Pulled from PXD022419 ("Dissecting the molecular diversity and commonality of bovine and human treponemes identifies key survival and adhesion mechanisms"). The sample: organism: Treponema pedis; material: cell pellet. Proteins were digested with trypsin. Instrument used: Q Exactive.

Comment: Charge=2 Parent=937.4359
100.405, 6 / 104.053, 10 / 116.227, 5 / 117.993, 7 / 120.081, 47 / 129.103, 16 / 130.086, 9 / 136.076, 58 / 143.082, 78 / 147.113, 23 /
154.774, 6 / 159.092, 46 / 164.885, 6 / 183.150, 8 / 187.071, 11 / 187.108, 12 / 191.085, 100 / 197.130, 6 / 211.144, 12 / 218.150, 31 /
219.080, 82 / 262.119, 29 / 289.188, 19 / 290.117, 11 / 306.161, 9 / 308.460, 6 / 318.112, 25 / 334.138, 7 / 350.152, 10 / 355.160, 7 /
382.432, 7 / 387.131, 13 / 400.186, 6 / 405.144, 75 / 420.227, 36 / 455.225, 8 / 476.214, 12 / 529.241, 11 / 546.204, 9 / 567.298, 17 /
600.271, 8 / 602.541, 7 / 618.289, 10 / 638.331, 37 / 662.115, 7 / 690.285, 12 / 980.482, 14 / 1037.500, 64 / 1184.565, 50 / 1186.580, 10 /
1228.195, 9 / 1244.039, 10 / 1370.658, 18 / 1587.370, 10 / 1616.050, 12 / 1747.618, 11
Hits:
1) SMADVWFGGGLDAFMAAK, 0.99
Molecular formula: C85H124N20O24S2; Mass error: +1.8 ppm; Bonds covered: 13 of 17; From protein: ABC transporter periplasmic substrate-binding protein (TPE_0248, S6A7V5); Location: 114-131
Peak identities: 147.113 = y1 | 218.150 = y2 | 289.188 = y3 | 420.227 = y4 | 567.298 = y5 | 638.331 = y6 | 980.482 = y10 | 1037.500 = y11 | 1184.565 = y12 | 1370.658 = y13 | 219.080 = b2 | 290.117 = b3 | 405.144 = b4 | 690.285 = b6 | 129.103 = y1-H2O | 130.086 = y1-NH3 | 387.131 = b4-H2O | 191.085 = a2 | 262.119 = a3 | 143.082 = int. AA | 187.071 = int. AD | 318.112 = int. MAD | 334.138 = int. DAF | 350.152 = int. AFM | 104.053 = imm M | 120.081 = imm F | 159.092 = imm W